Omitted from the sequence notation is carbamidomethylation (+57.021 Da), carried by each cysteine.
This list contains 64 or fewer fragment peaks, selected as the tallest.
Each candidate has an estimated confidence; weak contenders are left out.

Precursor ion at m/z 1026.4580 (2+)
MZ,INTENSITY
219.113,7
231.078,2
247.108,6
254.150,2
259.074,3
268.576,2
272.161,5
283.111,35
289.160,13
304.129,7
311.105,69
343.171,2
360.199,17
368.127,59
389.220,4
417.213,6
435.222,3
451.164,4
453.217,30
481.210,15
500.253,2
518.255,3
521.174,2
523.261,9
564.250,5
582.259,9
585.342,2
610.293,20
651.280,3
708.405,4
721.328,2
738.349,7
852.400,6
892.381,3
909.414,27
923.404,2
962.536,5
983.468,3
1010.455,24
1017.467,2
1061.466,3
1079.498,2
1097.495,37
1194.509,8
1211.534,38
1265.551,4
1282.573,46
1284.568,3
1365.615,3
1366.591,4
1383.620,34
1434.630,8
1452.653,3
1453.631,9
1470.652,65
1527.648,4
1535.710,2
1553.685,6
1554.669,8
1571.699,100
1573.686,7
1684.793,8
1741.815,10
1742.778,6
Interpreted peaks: y2 (289.160), y3 (360.199), y4 (523.261), y5 (610.293), y6 (738.349), y7 (852.400), y8 (909.414), y9 (1010.455), y10 (1097.495), y11 (1211.534), y12 (1282.573), y13 (1383.620), y14 (1470.652), y15 (1571.699), y16 (1684.793), y17 (1741.815), b2 (311.105), b3 (368.127), b4 (481.210), b5 (582.259), y3-NH3 (343.171), y6-NH3 (721.328), y8-NH3 (892.381), y11-NH3 (1194.509), y12-NH3 (1265.551), y13-H2O (1365.615), y13-NH3 (1366.591), y14-H2O (1452.653), y14-NH3 (1453.631), y15-H2O (1553.685), y15-NH3 (1554.669), b2-CH4SO (247.108), b3-CH4SO (304.129), b4-CH4SO (417.213), b5-CH4SO (518.255), b5-H2O (564.250), b6-H2O (651.280), b11-CH4SO (1079.498), a2 (283.111), a4 (453.217), int. GIT-H2O (254.150), int. GIT (272.161), int. YGIT (435.222)
Top candidate: M[Oxidation]YGITSTANSTGNQSYANR
Assignment confidence: very high
Mods: oxidation on M1 | Chemical formula: C83H130N26O33S | Monoisotopic mass: 2050.9014 Da | Explained intensity: 91% | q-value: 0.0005 | From protein: Ferredoxin--NADP reductase (petH, P31973) | Residues: 1-19 | Order taken from the database: M1-Y2, N18-R19

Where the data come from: The study covers Synechococcus sp. and Picosynechococcus sp. PCC 7002. The sample: strain: PCC 7002; material: cells; medium: A+ medium, 37 °C, continuous light; treatment: biotin-phenol 2.5 mM 30 min then H2O2 10 mM 1 min (APEX2 labelling); extract: streptavidin enrichment of biotinylated proteins, on-bead trypsin digest. enzyme=trypsin. Spectra from Q Exactive HF-X. These are deconvoluted peaks, so an ion of higher charge, the precursor included, can appear at its 1+ m/z.